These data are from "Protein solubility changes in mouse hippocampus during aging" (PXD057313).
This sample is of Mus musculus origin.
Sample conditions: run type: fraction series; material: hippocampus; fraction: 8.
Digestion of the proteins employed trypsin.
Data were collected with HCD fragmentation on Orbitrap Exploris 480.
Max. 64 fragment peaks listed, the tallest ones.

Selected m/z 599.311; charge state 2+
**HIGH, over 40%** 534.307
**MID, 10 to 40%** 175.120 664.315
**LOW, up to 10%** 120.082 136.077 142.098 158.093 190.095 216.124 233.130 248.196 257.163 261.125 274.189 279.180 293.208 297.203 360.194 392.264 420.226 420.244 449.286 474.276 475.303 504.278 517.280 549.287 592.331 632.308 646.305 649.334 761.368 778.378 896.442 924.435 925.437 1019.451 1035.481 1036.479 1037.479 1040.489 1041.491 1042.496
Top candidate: [TMTpro]-DEDPYVR
Confidence: almost certain
Elemental formula: C46[13C]7H81N11[15N]2O18
Monoisotopic mass: 1196.5998 Da
Intensity explained: 81%
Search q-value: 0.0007
Residues whose order the peaks leave open: none
Assigned peaks:
imm(Y): 136.08
y(1)-NH3: 158.09
y(1): 175.12
int(PY-CO): 233.13
y(2)-NH3: 257.16
int(PY): 261.13
y(2): 274.19
int(PYV): 360.19
y(3)-NH3: 420.23
b(1): 420.24
y(4)-NH3: 517.28
y(4): 534.31
b(2): 549.29
y(5)-NH3: 632.31
b(3)-H2O: 646.31
y(5): 649.33
b(3): 664.32
b(4): 761.37
y(6): 778.38
a(5): 896.44
b(5): 924.44
b(5)+i: 925.44